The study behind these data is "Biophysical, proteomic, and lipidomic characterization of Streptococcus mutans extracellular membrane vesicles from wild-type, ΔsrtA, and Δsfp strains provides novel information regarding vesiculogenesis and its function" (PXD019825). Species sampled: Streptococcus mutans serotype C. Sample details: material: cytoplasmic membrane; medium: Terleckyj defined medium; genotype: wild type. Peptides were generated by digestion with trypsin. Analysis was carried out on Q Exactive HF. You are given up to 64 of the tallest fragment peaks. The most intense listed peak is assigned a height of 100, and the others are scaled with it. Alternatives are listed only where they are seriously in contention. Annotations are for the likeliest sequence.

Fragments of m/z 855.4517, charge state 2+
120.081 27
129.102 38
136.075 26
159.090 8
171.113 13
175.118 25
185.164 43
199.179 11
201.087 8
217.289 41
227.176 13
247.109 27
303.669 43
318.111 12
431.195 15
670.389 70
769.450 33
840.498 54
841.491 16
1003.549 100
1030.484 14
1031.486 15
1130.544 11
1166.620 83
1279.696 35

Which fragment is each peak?
136.08 immonium Y, 171.11 b2+, 175.12 y1+, 318.11 int. GME, 431.20 b4+, 670.39 y6+, 769.45 y7+, 840.50 y8+, 1003.55 y9+, 1166.62 y10+, 1279.70 y11+

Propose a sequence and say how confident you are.
IGMELYYAVGPEIVR (prob. 0.99)